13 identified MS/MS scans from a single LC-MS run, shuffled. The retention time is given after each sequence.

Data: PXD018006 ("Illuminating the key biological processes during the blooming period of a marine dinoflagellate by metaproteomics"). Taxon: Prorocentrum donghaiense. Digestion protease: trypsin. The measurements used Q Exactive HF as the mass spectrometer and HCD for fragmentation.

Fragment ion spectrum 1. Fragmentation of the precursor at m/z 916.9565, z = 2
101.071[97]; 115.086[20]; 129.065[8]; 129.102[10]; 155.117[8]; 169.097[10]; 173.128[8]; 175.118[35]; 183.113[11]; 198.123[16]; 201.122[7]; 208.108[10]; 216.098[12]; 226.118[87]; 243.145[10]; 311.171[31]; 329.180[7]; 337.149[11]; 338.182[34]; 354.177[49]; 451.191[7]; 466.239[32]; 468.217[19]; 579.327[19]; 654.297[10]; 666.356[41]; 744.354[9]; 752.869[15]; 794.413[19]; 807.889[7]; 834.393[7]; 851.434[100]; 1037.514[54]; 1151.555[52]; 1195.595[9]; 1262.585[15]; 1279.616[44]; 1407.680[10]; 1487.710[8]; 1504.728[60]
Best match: ISQPQQNWGQSLQYR (99%)
Interpreted peaks: 175.12 -> y1, 338.18 -> y2, 466.24 -> y3, 579.33 -> y4, 666.36 -> y5, 794.41 -> y6, 851.43 -> y7, 1037.51 -> y8, 1151.56 -> y9, 1279.62 -> y10, 1407.68 -> y11, 1504.73 -> y12, 752.87 -> y12++, 201.12 -> b2, 329.18 -> b3, 1262.59 -> y10-NH3, 1487.71 -> y12-NH3, 744.35 -> y12-NH3++, 807.89 -> y13-H2O++, 183.11 -> b2-H2O, 311.17 -> b3-H2O, 173.13 -> a2, 198.12 -> int. QP-CO, 216.10 -> int. SQ, 226.12 -> int. QP, 354.18 -> int. QPQ, 468.22 -> int. PQQN, 654.30 -> int. PQQNW, 101.07 -> Imm-Q
Eluted at 32.9 min

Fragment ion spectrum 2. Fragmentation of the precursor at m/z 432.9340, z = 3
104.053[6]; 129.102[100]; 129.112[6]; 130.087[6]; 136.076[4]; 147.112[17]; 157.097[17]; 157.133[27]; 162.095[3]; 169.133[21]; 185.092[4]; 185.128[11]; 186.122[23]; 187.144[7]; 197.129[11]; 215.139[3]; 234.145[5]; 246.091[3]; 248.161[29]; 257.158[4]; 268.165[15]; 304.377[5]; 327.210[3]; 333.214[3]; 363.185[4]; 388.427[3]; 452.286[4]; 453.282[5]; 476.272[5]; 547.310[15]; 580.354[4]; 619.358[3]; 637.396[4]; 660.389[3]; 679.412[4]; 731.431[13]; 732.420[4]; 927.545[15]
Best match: IAGKPVAIALDTK (99%)
Interpreted peaks: 147.11 -> y1, 248.16 -> y2, 363.19 -> y3, 476.27 -> y4, 547.31 -> y5, 660.39 -> y6, 731.43 -> y7, 927.55 -> y9, 185.13 -> b2, 637.40 -> b7, 129.10 -> y1-H2O, 130.09 -> y1-NH3, 157.13 -> a2, 257.16 -> int. AGK, 268.17 -> int. PVA, 452.29 -> int. PVAIA
Eluted at 26.3 min

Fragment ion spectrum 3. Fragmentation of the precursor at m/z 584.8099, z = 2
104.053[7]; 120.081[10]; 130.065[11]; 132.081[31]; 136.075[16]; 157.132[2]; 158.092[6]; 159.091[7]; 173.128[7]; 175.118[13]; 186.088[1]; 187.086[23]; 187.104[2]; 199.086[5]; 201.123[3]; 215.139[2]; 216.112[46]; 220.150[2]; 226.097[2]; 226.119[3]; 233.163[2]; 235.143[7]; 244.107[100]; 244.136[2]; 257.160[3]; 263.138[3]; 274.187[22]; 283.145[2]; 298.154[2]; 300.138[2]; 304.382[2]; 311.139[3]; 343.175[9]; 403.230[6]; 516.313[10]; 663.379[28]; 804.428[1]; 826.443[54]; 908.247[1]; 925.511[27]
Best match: GWVYFIEVR (99%)
Interpreted peaks: 175.12 -> y1, 274.19 -> y2, 403.23 -> y3, 516.31 -> y4, 663.38 -> y5, 826.44 -> y6, 925.51 -> y7, 244.11 -> b2, 343.18 -> b3, 158.09 -> y1-NH3, 257.16 -> y2-NH3, 226.10 -> b2-H2O, 216.11 -> a2, 235.14 -> int. VY-CO, 263.14 -> int. VY, 283.15 -> int. YF-CO, 311.14 -> int. YF, 120.08 -> Imm-F, 136.08 -> Imm-Y, 159.09 -> Imm-W
Eluted at 49.1 min

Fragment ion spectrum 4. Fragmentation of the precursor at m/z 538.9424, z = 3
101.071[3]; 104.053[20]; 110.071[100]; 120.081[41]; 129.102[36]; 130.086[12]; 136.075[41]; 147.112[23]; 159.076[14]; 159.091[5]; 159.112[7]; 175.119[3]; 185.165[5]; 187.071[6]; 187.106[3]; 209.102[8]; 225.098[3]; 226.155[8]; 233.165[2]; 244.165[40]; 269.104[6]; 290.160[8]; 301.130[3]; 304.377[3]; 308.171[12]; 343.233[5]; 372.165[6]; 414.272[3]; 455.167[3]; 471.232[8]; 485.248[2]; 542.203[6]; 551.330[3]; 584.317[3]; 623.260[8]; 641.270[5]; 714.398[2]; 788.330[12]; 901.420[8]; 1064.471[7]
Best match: DAMHSVFLYHAVPK (99%)
Interpreted peaks: 147.11 -> y1, 244.17 -> y2, 343.23 -> y3, 414.27 -> y4, 551.33 -> y5, 714.40 -> y6, 187.07 -> b2, 455.17 -> b4, 542.20 -> b5, 641.27 -> b6, 788.33 -> b7, 901.42 -> b8, 1064.47 -> b9, 129.10 -> y1-H2O, 130.09 -> y1-NH3, 226.16 -> y2-H2O, 623.26 -> b6-H2O, 159.08 -> a2, 159.11 -> int. SV-CO, 187.11 -> int. SV, 209.10 -> int. HA, 225.10 -> int. HS, 269.10 -> int. MH, 301.13 -> int. YH, 308.17 -> int. HAV, 372.17 -> int. YHA, 471.23 -> int. HSVF, 485.25 -> int. LYHA, 104.05 -> Imm-M, 110.07 -> Imm-H, 120.08 -> Imm-F, 136.08 -> Imm-Y
Eluted at 35.2 min

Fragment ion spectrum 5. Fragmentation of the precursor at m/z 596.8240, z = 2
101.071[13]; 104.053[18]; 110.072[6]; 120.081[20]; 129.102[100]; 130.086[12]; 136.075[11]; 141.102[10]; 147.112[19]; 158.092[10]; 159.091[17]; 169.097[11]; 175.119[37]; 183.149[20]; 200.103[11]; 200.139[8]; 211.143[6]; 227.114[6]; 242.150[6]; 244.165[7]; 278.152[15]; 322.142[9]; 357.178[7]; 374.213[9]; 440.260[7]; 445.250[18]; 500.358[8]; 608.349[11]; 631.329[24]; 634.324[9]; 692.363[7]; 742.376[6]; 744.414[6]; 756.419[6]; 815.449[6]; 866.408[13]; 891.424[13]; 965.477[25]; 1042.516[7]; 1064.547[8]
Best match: KVVTMLQDMK (99%)
Interpreted peaks: 147.11 -> y1, 278.15 -> y2, 634.32 -> y5, 866.41 -> y7, 965.48 -> y8, 1064.55 -> y9, 129.10 -> y1-H2O, 130.09 -> y1-NH3, 211.14 -> b2-NH3, 357.18 -> int. LQD, 445.25 -> int. VTML, 101.07 -> Imm-Q, 104.05 -> Imm-M
Eluted at 28.0 min

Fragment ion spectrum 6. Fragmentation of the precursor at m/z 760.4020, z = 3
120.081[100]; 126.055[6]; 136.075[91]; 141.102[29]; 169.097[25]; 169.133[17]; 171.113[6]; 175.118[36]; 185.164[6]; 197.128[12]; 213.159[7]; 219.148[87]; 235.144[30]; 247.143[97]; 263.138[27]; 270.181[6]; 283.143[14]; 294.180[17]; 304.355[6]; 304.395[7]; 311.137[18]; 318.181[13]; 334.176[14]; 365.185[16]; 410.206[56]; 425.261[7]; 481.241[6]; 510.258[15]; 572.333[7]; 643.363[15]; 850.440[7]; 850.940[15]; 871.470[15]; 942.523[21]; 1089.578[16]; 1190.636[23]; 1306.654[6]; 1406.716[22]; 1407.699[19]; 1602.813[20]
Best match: VFYVAPPVTDTFAEVAFLHR (99%)
Interpreted peaks: 175.12 -> y1, 425.26 -> y3, 572.33 -> y4, 643.36 -> y5, 871.47 -> y7, 942.52 -> y8, 1190.64 -> y10, 1406.72 -> y12, 1602.81 -> y14, 850.44 -> y15++, 247.14 -> b2, 410.21 -> b3, 1089.58 -> b10, 219.15 -> a2, 141.10 -> int. AP-CO, 169.10 -> int. AP, 169.13 -> int. PV-CO, 171.11 -> int. VA, 197.13 -> int. PV, 235.14 -> int. YV-CO, 263.14 -> int. YV, 283.14 -> int. FY-CO, 294.18 -> int. PPV, 311.14 -> int. FY, 318.18 -> int. VAF, 334.18 -> int. YVA, 481.24 -> int. FYVA, 120.08 -> Imm-F, 136.08 -> Imm-Y
Eluted at 53.7 min

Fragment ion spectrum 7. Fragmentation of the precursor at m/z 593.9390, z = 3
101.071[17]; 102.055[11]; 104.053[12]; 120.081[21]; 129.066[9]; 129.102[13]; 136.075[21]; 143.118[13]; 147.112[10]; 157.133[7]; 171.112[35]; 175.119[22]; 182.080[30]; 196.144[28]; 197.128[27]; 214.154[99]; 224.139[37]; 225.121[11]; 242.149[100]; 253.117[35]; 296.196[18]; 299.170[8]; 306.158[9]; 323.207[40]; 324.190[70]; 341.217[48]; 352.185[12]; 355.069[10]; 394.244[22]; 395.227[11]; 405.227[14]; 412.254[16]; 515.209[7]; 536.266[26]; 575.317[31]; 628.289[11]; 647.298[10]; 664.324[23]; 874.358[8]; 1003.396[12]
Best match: MVHM[Oxidation]LMDELQMVMR (85%) or M[Oxidation]VHMLMDELQMVMR (15%)
Interpreted peaks, taking the likeliest candidate: 175.12 -> y1, 306.16 -> y2, 405.23 -> y3, 536.27 -> y4, 664.32 -> y5, 515.21 -> b4, 628.29 -> b5, 874.36 -> b7, 1003.40 -> b8, 647.30 -> y5-NH3, 101.07 -> Imm-Q, 102.06 -> Imm-E, 104.05 -> Imm-M
Eluted at 49.4 min

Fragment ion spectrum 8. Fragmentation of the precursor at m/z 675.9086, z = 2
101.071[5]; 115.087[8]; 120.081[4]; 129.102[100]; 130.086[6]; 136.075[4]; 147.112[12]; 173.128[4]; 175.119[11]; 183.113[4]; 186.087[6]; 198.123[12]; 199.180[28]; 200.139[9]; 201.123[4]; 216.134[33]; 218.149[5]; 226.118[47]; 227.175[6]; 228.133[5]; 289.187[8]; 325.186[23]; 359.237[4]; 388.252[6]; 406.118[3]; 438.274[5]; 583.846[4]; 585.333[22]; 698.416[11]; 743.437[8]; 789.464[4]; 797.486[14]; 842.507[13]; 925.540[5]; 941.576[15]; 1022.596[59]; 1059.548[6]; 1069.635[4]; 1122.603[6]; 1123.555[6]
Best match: ISKPQVIPEALR (99%)
Interpreted peaks: 175.12 -> y1, 359.24 -> y3, 585.33 -> y5, 698.42 -> y6, 797.49 -> y7, 925.54 -> y8, 1022.60 -> y9, 201.12 -> b2, 183.11 -> b2-H2O, 173.13 -> a2, 325.19 -> int. PQV, 101.07 -> Imm-Q
Eluted at 29.5 min

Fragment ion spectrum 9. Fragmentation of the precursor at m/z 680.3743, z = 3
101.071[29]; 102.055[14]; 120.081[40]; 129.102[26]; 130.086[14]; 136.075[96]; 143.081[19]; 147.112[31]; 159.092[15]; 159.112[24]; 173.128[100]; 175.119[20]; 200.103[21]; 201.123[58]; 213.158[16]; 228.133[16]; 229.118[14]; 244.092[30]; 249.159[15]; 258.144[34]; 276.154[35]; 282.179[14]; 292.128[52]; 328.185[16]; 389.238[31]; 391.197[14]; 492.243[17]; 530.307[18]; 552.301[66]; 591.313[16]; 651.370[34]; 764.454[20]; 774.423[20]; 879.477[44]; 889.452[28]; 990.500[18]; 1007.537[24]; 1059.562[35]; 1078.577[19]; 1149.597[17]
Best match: SLYQVLSVAAQDLVYLEK (99%)
Interpreted peaks: 147.11 -> y1, 276.15 -> y2, 389.24 -> y3, 552.30 -> y4, 651.37 -> y5, 764.45 -> y6, 879.48 -> y7, 1007.54 -> y8, 1078.58 -> y9, 201.12 -> b2, 492.24 -> b4, 591.31 -> b5, 129.10 -> y1-H2O, 130.09 -> y1-NH3, 258.14 -> y2-H2O, 990.50 -> y8-NH3, 173.13 -> a2, 143.08 -> int. AA, 200.10 -> int. AQ, 213.16 -> int. VL, 228.13 -> int. QV, 229.12 -> int. DL, 244.09 -> int. QD, 292.13 -> int. YQ, 328.19 -> int. DLV, 391.20 -> int. YQV, 101.07 -> Imm-Q, 102.06 -> Imm-E, 136.08 -> Imm-Y
Eluted at 57.2 min

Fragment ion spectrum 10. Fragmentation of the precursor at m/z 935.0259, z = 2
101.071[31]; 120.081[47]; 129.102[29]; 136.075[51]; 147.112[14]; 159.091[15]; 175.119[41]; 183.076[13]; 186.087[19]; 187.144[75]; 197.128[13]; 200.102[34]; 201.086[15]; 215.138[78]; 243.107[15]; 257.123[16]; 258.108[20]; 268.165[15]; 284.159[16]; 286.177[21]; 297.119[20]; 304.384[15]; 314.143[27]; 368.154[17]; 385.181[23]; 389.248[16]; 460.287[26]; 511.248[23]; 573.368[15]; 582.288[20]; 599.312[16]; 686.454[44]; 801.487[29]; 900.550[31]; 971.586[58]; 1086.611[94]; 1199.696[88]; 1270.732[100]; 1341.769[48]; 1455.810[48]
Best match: TLAQNAALDAVDLLATLR (99%)
Interpreted peaks: 175.12 -> y1, 389.25 -> y3, 460.29 -> y4, 573.37 -> y5, 686.45 -> y6, 801.49 -> y7, 900.55 -> y8, 971.59 -> y9, 1086.61 -> y10, 1199.70 -> y11, 1270.73 -> y12, 1341.77 -> y13, 1455.81 -> y14, 215.14 -> b2, 286.18 -> b3, 599.31 -> b6, 197.13 -> b2-H2O, 268.17 -> b3-H2O, 511.25 -> b5-NH3, 582.29 -> b6-NH3, 187.14 -> a2, 186.09 -> int. NA, 200.10 -> int. AQ, 243.11 -> int. QN, 257.12 -> int. NAA, 314.14 -> int. AQN, 385.18 -> int. AQNA, 101.07 -> Imm-Q
Eluted at 56.7 min

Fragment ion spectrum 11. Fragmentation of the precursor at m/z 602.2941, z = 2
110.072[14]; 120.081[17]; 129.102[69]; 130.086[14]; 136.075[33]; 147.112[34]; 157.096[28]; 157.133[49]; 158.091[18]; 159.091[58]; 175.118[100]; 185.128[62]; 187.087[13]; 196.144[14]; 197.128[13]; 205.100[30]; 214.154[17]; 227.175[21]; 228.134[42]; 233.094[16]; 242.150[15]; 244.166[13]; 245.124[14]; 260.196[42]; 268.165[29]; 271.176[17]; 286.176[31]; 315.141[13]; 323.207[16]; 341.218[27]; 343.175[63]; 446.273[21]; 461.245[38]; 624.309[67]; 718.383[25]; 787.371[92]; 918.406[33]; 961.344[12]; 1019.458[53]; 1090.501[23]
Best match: IATMYYGTQR (99%)
Interpreted peaks: 175.12 -> y1, 461.25 -> y4, 624.31 -> y5, 787.37 -> y6, 918.41 -> y7, 1019.46 -> y8, 1090.50 -> y9, 185.13 -> b2, 286.18 -> b3, 158.09 -> y1-NH3, 268.17 -> b3-H2O, 157.13 -> a2, 205.10 -> int. TM-CO, 233.09 -> int. TM, 136.08 -> Imm-Y
Eluted at 24.4 min

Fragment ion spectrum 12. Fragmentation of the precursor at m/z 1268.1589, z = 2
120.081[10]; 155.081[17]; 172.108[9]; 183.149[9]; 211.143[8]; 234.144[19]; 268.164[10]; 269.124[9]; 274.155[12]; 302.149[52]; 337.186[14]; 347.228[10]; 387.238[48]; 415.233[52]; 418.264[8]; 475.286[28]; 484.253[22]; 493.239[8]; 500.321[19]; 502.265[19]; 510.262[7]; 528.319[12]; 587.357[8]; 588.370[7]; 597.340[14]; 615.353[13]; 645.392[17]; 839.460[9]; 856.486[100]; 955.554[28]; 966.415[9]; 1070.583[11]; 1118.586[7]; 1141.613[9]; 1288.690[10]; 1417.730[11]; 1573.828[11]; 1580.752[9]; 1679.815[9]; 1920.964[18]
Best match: LPGFLSPSYGVEFADVPNGLGALSK (99%)
Interpreted peaks: 234.14 -> y2, 347.23 -> y3, 418.26 -> y4, 475.29 -> y5, 588.37 -> y6, 645.39 -> y7, 856.49 -> y9, 955.55 -> y10, 1070.58 -> y11, 1141.61 -> y12, 1288.69 -> y13, 1417.73 -> y14, 1573.83 -> y16, 1920.96 -> y19, 211.14 -> b2, 268.16 -> b3, 415.23 -> b4, 528.32 -> b5, 615.35 -> b6, 1118.59 -> b11, 1580.75 -> b15, 1679.82 -> b16, 839.46 -> y9-NH3, 597.34 -> b6-H2O, 183.15 -> a2, 387.24 -> a4, 500.32 -> a5, 587.36 -> a6, 155.08 -> int. PG, 269.12 -> int. PNG, 302.15 -> int. PGF, 502.27 -> int. PGFLS, 510.26 -> int. PNGLGA, 120.08 -> Imm-F
Eluted at 54.1 min

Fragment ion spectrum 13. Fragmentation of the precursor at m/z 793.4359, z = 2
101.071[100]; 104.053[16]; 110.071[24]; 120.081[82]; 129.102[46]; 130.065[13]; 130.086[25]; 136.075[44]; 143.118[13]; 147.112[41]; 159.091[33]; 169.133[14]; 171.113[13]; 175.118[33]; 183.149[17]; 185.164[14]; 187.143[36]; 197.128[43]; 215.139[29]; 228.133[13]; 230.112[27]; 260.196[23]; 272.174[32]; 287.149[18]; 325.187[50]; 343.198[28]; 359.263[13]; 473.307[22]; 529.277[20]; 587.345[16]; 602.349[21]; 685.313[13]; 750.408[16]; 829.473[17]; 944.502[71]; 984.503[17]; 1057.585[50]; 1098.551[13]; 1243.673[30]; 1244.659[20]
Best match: LTQWIDNLENVIK (99%)
Interpreted peaks: 147.11 -> y1, 260.20 -> y2, 359.26 -> y3, 473.31 -> y4, 602.35 -> y5, 829.47 -> y7, 944.50 -> y8, 1057.59 -> y9, 1243.67 -> y10, 215.14 -> b2, 343.20 -> b3, 529.28 -> b4, 984.50 -> b8, 129.10 -> y1-H2O, 130.09 -> y1-NH3, 197.13 -> b2-H2O, 325.19 -> b3-H2O, 187.14 -> a2, 228.13 -> int. NL, 230.11 -> int. TQ, 101.07 -> Imm-Q, 159.09 -> Imm-W
Eluted at 52.8 min